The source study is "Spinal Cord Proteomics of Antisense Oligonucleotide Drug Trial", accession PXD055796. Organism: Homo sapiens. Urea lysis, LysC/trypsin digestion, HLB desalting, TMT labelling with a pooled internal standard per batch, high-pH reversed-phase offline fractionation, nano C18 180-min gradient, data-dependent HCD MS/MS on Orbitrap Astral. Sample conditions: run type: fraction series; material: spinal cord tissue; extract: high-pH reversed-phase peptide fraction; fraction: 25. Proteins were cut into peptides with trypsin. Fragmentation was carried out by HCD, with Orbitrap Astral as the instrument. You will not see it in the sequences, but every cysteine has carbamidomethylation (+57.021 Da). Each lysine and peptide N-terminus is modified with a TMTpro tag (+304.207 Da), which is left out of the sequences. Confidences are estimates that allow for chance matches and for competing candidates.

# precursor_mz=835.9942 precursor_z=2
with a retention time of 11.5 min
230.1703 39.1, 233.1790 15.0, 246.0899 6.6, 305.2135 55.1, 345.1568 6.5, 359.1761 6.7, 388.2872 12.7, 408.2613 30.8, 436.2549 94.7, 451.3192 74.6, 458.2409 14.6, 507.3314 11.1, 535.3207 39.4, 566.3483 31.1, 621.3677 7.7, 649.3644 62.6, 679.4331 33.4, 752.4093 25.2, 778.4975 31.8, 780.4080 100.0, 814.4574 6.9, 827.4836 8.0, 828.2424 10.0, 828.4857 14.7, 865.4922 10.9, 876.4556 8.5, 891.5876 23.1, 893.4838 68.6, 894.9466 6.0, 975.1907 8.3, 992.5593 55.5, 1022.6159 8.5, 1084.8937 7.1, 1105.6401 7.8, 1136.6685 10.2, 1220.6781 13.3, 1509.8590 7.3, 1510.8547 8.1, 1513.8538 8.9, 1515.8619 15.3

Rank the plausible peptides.
MVNMIVLDK (confident)

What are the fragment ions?
ion	m/z
internal NM	246.0899
cleaved tag	305.2135
internal VNM	345.1568
internal NMI	359.1761
a1	408.2613
b1	436.2549
y1	451.3192
internal VNMI	458.2409
a2	507.3314
b2	535.3207
y2	566.3483
a3	621.3677
b3	649.3644
y3	679.4331
a4	752.4093
y4	778.4975
b4	780.4080
prec-NH3(2+)	827.4836
a5	865.4922
b5-NH3	876.4556
y5	891.5876
b5	893.4838
b6	992.5593
y6	1022.6159
b7	1105.6401
y7	1136.6685
b8	1220.6781